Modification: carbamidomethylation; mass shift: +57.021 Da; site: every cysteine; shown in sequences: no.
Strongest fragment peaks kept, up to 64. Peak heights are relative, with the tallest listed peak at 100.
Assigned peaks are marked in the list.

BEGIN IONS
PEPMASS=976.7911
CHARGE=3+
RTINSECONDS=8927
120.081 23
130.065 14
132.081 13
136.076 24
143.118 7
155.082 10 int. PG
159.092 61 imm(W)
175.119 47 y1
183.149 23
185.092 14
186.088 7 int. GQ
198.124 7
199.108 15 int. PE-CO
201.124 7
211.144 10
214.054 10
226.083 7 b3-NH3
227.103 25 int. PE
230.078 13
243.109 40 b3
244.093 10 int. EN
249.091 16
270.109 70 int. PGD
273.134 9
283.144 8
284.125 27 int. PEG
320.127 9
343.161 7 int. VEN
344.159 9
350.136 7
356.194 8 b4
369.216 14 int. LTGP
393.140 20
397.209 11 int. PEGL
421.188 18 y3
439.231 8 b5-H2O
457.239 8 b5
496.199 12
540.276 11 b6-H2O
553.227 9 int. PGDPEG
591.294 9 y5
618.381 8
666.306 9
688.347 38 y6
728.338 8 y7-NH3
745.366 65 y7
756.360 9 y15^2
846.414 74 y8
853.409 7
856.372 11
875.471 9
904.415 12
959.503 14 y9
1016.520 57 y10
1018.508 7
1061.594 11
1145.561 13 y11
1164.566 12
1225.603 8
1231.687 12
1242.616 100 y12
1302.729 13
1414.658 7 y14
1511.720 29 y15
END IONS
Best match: GGQLTTTTEVENWPGDPEGLTGPGLMDR (prob. 0.99)
Chemical formula: C124H194N34O46S
Precursor error: -3.2 ppm
Share of listed intensity explained: 69%
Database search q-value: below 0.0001
Organism: Proteus mirabilis
Order not shown by the fragments: G1-Q3, T6-W13, G15-D16, G24-L25, M26-D27
Likely co-fragmented peptide: TM(ox)ACGIAGLSVAADSLSAIK, charge 2, m/z 976.50; its peaks: 249.091 = b2, 320.127 = b3, 618.381 = y6, 1231.687 = y13, 1302.729 = y14

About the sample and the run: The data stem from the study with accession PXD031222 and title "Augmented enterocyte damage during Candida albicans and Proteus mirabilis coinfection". Species in the dataset: Candida albicans and Proteus mirabilis HI4320. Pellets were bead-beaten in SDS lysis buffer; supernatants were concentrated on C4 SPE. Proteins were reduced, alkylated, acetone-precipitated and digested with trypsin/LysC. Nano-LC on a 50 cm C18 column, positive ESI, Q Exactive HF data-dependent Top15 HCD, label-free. Sample details: strain: HI4320; medium: KBM cell culture medium; treatment: none (unconditioned medium); time: 5 h. Cleaved with trypsin. Analysis was carried out on Q Exactive HF.